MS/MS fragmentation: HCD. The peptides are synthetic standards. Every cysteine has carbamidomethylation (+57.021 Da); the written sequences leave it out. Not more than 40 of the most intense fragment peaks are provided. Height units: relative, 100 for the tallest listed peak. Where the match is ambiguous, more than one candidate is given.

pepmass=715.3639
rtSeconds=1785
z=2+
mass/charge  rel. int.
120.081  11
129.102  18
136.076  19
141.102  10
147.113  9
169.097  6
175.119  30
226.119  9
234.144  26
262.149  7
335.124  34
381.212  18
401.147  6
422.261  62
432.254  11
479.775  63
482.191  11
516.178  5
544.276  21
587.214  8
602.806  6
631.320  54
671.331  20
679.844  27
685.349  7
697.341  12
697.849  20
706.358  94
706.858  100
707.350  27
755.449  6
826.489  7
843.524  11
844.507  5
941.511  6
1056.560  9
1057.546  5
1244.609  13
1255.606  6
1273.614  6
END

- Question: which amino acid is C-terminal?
  R, that is, arginine.

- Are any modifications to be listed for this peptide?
  No modifications to list.

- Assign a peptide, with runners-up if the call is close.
  APGMDDAALRAVSR (0.99)

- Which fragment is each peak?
  175.119	y1
262.149	y2
432.254	y4
843.524	y8
422.261	y8^2
479.775	y9^2
602.806	y11^2
631.320	y12^2
679.844	y13^2
169.097	b2
226.119	b3
587.214	b6
1255.606	b13
755.449	y7-NH3
826.489	y8-NH3
941.511	y9-NH3
1244.609	y12-NH3
671.331	y13-NH3^2
141.102	a2
706.358	precursor-H2O^2
706.858	precursor-NH3^2
401.147	PGMD internal
516.178	PGMDD internal

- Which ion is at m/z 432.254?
  It is y4 at m/z 432.254: the last 4 residues (AVSR), charge 1+.